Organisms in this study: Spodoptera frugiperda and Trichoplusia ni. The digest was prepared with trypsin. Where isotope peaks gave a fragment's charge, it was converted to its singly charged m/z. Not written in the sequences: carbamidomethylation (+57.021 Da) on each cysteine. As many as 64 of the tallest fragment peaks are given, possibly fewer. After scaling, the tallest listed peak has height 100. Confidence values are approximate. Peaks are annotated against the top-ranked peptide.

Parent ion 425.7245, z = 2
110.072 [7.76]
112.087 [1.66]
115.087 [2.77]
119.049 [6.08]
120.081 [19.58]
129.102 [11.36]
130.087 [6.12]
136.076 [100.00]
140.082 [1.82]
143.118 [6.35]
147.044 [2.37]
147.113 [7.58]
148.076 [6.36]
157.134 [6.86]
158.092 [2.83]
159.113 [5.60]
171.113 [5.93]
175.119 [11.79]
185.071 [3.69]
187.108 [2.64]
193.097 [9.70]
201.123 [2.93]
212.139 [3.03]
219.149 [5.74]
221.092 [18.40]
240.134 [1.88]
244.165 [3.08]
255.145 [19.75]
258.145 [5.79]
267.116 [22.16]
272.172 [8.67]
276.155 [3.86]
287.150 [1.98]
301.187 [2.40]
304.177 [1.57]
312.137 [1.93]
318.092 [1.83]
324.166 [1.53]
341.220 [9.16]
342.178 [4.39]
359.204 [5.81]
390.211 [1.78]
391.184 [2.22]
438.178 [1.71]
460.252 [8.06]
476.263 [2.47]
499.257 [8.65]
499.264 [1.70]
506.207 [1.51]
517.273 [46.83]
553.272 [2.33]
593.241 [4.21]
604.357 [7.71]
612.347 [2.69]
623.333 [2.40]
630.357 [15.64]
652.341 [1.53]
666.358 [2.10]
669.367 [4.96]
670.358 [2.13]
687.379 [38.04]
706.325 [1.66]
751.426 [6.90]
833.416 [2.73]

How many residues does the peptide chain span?
It contains 8 residues.

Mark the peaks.
  175.119 y1
  272.172 y2
  359.204 y3
  460.252 y4
  517.273 y5
  630.357 y6
  687.379 y7
  221.092 b2
  158.092 y1-NH3
  255.145 y2-NH3
  342.178 y3-NH3
  499.264 y5-H2O
  612.347 y6-H2O
  669.367 y7-H2O
  670.358 y7-NH3
  193.097 a2
  143.118 internal GL-CO
  171.113 internal GL
  112.087 immonium R-NH3
  136.076 immonium Y

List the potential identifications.
YGLGTSPR (99%)